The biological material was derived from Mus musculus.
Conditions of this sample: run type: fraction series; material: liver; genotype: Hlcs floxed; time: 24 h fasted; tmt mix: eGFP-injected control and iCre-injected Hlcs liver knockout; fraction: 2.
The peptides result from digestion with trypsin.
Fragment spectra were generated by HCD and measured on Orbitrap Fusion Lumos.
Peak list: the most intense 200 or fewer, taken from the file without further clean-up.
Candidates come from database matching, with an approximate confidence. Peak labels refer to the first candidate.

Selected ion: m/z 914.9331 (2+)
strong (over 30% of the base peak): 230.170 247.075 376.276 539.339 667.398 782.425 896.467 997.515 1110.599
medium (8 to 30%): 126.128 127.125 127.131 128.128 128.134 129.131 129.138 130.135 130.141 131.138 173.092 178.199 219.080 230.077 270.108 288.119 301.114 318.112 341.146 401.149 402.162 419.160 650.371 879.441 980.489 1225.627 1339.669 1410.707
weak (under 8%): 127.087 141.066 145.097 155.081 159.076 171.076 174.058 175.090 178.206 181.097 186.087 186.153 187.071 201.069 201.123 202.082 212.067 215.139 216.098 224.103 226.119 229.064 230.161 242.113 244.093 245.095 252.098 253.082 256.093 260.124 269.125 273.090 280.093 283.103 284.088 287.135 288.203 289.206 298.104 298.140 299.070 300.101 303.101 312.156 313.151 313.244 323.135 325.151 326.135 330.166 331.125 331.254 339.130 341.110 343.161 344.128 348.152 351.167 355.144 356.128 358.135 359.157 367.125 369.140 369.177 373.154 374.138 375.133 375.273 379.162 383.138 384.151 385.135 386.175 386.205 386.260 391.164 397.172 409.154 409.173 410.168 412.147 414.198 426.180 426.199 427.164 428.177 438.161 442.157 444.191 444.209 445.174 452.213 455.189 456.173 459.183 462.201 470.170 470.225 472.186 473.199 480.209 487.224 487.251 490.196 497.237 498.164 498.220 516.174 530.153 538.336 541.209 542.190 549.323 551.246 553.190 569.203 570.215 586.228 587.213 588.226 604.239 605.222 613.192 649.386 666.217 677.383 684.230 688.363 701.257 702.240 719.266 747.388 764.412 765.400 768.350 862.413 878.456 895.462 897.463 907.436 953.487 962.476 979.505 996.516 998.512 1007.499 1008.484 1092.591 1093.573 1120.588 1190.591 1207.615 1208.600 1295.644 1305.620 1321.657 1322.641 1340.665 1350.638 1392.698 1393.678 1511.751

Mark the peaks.
y1 376.276
y2 539.339
y3 667.398
y4 782.425
y5 896.467
y6 997.515
y7 1110.599
y8 1225.627
y9 1339.669
y10 1410.707
y11 1511.751
b2 247.075
b3 318.112
b4 419.160
b5 490.196
b6 604.239
b7 719.266
y3-H2O 649.386
y3-NH3 650.371
y4-H2O 764.412
y4-NH3 765.400
y5-H2O 878.456
y5-NH3 879.441
y6-H2O 979.505
y6-NH3 980.489
y7-H2O 1092.591
y7-NH3 1093.573
y8-H2O 1207.615
y8-NH3 1208.600
y9-H2O 1321.657
y9-NH3 1322.641
y10-H2O 1392.698
y10-NH3 1393.678
b2-H2O 229.064
b3-H2O 300.101
b4-H2O 401.149
b5-H2O 472.186
b6-H2O 586.228
b6-NH3 587.213
b7-H2O 701.257
b7-NH3 702.240
a2 219.080
a4 391.164
a5 462.201
internal AT-CO 145.097
internal AT-H2O 155.081
internal DA-CO 159.076
internal AT 173.092
internal AN 186.087
internal DA 187.071
internal ND-CO 202.082
internal IT 215.139
internal TN 216.098
internal ND 230.077
internal DQ 244.093
internal TAN-H2O 269.125
internal DAT-H2O 270.108
internal TAN 287.135
internal DAT 288.119
internal AND 301.114
internal DIT-H2O 312.156
internal DIT 330.166
internal TND 331.125
internal NDI 343.161
internal NDQ 358.135
internal DATA 359.157
internal TAND 402.162
internal ANDI 414.198
internal NDIT 444.209
internal TNDQ 459.183
intact tag 230.170
tag reporter 126.128
tag reporter 127.125
tag reporter 127.131
tag reporter 128.128
tag reporter 128.134
tag reporter 129.131
tag reporter 129.138
tag reporter 130.135
tag reporter 130.141
tag reporter 131.138
y5 13C 897.463
y6 13C 998.512
y9 13C 1340.665

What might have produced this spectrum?
  MDATANDITNDQYK(tmt) [99%]

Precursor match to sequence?
The error is +0.3 ppm relative to the theoretical m/z of 914.9329.

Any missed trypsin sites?
No missed sites.

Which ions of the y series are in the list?
y1, y2, y3, y4, y5, y6, y7, y8, y9, y10 and y11.

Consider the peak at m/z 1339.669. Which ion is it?
m/z 1339.669 is assigned as y9, that is, the last 9 residues (NDITNDQYK), charge 1+.